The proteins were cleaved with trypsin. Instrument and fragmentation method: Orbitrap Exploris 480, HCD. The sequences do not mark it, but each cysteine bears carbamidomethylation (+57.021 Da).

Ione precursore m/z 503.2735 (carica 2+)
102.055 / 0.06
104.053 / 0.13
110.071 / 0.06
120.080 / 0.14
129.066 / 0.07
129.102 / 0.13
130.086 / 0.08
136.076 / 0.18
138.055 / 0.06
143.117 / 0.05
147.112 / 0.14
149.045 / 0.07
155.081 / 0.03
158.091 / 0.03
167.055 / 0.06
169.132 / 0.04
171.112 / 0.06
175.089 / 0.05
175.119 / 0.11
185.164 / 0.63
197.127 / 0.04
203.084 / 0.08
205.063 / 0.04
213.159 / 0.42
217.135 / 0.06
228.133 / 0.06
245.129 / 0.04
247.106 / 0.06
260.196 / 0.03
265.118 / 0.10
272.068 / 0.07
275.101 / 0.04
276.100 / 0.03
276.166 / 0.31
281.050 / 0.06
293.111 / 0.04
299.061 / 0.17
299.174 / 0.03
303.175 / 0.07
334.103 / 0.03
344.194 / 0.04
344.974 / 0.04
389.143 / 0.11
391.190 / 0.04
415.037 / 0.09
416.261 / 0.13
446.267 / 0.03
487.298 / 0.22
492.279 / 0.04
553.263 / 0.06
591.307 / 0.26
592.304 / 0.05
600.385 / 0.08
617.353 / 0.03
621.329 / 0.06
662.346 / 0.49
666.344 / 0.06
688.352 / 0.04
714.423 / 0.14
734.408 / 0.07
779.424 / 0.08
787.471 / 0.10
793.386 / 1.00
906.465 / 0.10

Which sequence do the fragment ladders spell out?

Precursor record: m/z 503.2735 | charge 2+ | neutral mass 1004.532 Da.

The y ladder begins at 19.018 (water plus a proton) and is read from the C-terminus:
y1 175.119: +156.101 = R
y2 276.166: +101.047 = T
y3 391.190: +115.024 = D
y5 591.307: +200.117 = possibly L/I + S, or T + V
y6 662.346: +71.039 = A
y7 793.386: +131.040 = M
y8 906.465: +113.079 = L/I
How far from the last y ion to MH+? 99.07 = V

These steps get as far as VLMA{200.117}DTR, leaving the gaps open. Any L could be I.

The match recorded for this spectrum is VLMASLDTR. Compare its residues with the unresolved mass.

Gap 200.117 -> SL (200.116)
The peptide's calculated mass is 1004.532 Da.

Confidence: high, 99%
Peaks accounted for:
y1: 175.119
y2: 276.166
y3: 391.190
y5: 591.307
y6: 662.346
y7: 793.386
y8: 906.465
b2: 213.159
y1-NH3: 158.091
a2: 185.164
int MA-CO: 175.089
int MA: 203.084
int LM-CO: 217.135
int LM: 245.129
Imm-M: 104.053